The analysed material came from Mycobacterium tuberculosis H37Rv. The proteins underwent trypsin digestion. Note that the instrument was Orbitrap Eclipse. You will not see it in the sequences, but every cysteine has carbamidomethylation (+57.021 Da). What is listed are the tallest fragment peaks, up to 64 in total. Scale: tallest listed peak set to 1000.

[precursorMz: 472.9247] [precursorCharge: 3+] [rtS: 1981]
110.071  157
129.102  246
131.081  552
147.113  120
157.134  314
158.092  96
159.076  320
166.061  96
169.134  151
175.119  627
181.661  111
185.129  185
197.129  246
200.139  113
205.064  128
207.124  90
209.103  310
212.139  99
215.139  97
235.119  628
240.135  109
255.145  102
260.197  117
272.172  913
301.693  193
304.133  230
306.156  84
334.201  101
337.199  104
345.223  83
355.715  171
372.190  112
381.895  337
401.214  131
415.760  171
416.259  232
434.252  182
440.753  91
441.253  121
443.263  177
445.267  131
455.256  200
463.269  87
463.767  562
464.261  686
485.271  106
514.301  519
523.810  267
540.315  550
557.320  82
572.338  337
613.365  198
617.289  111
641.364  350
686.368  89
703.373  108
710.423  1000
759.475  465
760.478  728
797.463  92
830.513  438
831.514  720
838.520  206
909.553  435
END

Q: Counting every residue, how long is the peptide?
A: 13 residues.

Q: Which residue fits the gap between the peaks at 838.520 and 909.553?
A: The two peaks differ by 71.033; this matches alanine (A), residue mass 71.037.

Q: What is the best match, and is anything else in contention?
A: SADPHAKPVIEPR
Assignment confidence: 0.99

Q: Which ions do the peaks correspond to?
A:
175.12: y1
272.17: y2
401.21: y3
514.30: y4
613.37: y5
710.42: y6
355.72: y6^2+
838.52: y7
909.55: y8
523.81: y9^2+
572.34: y10^2+
381.90: y10^3+
159.08: b2
158.09: y1-NH3
255.15: y2-NH3
131.08: a2
306.16: internal PHA
337.20: internal HAK
434.25: internal PHAK
110.07: imm H
Another precursor seems to contribute: M[Oxidation]GVTPPQAK (2+, m/z 472.75): y1 147.11, b2 205.06, b3 304.13, y4 443.26, y5 540.32, y6 641.36